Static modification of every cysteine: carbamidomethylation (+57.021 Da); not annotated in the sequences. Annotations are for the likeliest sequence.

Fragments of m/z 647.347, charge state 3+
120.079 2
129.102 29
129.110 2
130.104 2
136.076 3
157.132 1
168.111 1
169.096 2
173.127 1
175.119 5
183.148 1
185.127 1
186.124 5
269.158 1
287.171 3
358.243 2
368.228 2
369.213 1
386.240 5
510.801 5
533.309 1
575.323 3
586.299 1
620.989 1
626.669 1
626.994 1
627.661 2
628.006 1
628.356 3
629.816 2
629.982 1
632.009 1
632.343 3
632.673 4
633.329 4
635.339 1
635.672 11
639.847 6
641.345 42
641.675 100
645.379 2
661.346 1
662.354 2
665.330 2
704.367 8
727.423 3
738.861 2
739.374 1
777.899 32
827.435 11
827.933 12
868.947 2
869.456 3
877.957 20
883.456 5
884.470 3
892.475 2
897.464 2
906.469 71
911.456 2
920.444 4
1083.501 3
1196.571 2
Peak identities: 175.119 = y1; 645.379 = y5; 510.801 = y8++; 575.323 = y9++; 639.847 = y10++; 704.367 = y11++; 777.899 = y12++; 827.435 = y13++; 877.957 = y14++; 906.469 = y15++; 186.124 = b2; 287.171 = b3; 386.240 = b4; 533.309 = b5; 662.354 = b6; 920.444 = b8; 1083.501 = b9; 883.456 = b15++; 628.356 = y5-NH3; 727.423 = y6-NH3; 868.947 = y14-H2O++; 897.464 = y15-H2O++; 168.111 = b2-H2O; 169.096 = b2-NH3; 269.158 = b3-H2O; 368.228 = b4-H2O; 369.213 = b4-NH3; 358.243 = a4; 641.345 = p-H2O+++; 641.675 = p-NH3+++; 120.079 = imm(F); 136.076 = imm(Y); 827.933 = y13++ isotope; 869.456 = y14-H2O++ isotope
Rank 1: KGTVFEEEYLVNSLRR - 0.99
Modifications: none
Elemental formula: C86H138N24O27
Calculated monoisotopic mass: 1939.0163 Da
Explained intensity: 81%
From protein: Elongator complex protein 1 (elp1, O59704)
Order taken from the database: L10-V11, N12-R15

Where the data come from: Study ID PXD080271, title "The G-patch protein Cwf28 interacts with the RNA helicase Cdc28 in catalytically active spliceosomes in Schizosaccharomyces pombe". The origin of the sample is Schizosaccharomyces pombe. Recorded for this sample: strain: h- cwf28-TAP::KanMX4; genotype: Cwf28 C-terminally TAP-tagged; material: tandem affinity purification eluate from cells; treatment: bait: Cwf28-TAP; medium: YE + 5S, 32 °C; extract: tandem affinity purification, tryptic digest. Protein cleavage by trypsin. The fragmentation method was HCD, and the measurements were made on LTQ Orbitrap Elite.